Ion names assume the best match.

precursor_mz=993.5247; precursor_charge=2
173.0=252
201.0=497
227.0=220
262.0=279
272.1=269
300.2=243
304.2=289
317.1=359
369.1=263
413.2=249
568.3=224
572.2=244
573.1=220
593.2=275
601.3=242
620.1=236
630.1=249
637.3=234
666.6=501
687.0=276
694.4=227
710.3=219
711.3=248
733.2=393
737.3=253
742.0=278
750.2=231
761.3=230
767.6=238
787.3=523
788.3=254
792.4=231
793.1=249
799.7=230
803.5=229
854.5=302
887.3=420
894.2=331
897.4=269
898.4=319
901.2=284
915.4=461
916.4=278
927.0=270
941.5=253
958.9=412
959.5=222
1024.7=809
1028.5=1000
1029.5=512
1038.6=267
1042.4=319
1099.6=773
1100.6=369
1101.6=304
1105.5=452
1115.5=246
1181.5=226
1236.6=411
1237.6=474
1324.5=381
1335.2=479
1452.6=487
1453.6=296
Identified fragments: y_11 1028.5 | y_12 1099.6 | y_9 787.3 | y_11+i 1029.5 | b_2 201.0 | y_15 1452.6 | y_10 915.4 | b_8 887.3 | y_13 1236.6 | y_12+i 1100.6 | y_3 317.1 | y_15+i 1453.6 | y_10+i 916.4 | a_6 593.2 | y_10-H2O 897.4 | a_3 272.1 | b_4-H2O 369.1 | y_9+i 788.3 | a_2 173.0 | y_4-NH3 413.2 | y_6 572.2 | b_3 300.2 | b_7 750.2 | b_11-H2O 1181.5
Putative IDs:
1. SLVSFSEHALQSGAAALAAR (confidence 99%)
Source protein: Precorrin-8X methylmutase (Tery_3745, Q10Y76); Protein positions: 45-64; Protein's organism: Trichodesmium erythraeum; Observed mass: 1985.035 Da; Residues the ladder does not order: S1-L2, S4-F5, S6-E7, S12-A14, A15-L17, A18-R20

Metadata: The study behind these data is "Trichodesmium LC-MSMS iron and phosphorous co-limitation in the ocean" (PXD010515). The biological source of the sample is Trichodesmium erythraeum IMS101. Conditions of this sample: strain: IMS101. Proteins were subjected to digestion with trypsin. The peptides were measured on Orbitrap Fusion. Fragments were measured at unit resolution, so match them within 0.5 m/z.